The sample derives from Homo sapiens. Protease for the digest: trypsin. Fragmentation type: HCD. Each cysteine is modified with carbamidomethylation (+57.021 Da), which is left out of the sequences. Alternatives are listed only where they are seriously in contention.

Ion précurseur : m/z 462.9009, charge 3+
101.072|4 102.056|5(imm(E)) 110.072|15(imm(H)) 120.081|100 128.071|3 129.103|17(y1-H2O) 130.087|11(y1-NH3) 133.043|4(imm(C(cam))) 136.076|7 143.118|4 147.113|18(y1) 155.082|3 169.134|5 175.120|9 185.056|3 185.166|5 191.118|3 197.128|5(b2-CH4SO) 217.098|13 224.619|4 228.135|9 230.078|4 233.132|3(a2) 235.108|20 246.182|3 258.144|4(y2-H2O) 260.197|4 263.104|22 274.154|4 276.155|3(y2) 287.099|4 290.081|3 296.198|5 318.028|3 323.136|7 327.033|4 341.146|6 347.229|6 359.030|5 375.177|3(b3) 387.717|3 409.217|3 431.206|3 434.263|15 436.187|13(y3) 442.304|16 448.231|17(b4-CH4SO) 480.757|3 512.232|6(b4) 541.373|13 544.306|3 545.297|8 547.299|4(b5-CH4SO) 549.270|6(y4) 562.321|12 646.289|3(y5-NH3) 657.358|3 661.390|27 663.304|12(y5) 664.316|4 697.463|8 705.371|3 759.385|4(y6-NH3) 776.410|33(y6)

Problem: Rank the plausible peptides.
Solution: M(ox)LNHVLNICEK
Estimated probability: 0.99
Likely also present: FDVQSSLK/2 at m/z 462.24, with y2 260.20, b2 263.10, y3 347.23, y4 434.26, y5 562.32, y6 661.39